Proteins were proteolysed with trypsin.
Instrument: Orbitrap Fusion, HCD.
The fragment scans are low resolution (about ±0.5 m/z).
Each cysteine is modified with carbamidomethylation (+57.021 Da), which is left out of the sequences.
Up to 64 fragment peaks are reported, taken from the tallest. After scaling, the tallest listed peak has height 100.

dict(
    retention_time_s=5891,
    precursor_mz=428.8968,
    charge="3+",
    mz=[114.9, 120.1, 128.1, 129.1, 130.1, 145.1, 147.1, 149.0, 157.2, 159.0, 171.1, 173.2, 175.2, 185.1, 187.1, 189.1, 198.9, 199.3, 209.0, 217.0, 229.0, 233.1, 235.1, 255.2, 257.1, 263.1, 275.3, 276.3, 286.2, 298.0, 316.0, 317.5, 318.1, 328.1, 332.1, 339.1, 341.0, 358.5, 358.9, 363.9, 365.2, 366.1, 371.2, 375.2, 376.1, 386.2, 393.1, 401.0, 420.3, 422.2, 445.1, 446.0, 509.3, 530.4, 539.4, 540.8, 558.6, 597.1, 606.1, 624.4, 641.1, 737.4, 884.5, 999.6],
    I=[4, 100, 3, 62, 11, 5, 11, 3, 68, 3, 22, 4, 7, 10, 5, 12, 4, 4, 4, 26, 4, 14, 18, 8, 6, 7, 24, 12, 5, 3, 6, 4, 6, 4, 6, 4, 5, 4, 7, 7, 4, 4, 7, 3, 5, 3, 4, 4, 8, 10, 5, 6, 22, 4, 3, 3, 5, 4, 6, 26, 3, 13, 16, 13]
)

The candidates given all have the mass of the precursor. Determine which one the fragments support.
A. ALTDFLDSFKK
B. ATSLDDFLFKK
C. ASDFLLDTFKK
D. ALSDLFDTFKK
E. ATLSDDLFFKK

Selected: A, ALTDFLDSFKK. Ion types: b and y; matched: 12 for A, 4 for B, 5 for C, 5 for D and 6 for E.

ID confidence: almost certain
Fragment annotation: 120.1 F immonium; 129.1 y1-18; 147.1 y1; 157.2 a2; 185.1 b2; 255.2 y4(2+); 275.3 y2; 286.2 b3; 422.2 y3; 509.3 y4; 624.4 y5; 737.4 y6; 884.5 y7; 999.6 y8